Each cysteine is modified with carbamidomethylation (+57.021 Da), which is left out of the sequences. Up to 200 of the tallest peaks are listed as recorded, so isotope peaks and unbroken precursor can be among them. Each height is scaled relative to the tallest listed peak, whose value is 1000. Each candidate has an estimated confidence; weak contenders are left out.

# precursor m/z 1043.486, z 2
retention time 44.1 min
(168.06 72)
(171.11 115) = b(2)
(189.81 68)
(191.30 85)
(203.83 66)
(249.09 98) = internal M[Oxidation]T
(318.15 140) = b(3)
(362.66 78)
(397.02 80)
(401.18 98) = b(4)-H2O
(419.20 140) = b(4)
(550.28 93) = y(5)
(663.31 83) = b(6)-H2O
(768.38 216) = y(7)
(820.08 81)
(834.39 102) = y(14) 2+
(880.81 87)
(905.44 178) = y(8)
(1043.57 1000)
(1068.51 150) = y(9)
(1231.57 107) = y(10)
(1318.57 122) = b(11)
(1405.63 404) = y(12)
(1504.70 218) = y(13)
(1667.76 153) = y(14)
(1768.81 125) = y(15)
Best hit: AVM[Oxidation]TYVSSYYHAFTSSQK, 99%
PTMs: oxidation on M3
Molecular formula: C94H136N22O30S
Calculated mass: 2084.9513 Da
Explained intensity: 61%
Backbone bonds with an ion: 10 of 17
Order not shown by the fragments: A1-V2, A12-F13, T14-K18

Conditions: Conditions of this sample: organism: Meandrina meandrites; material: coral nubbin (tissue with skeleton). Digest: trypsin. Tandem mass spectra were obtained on Orbitrap Fusion Lumos.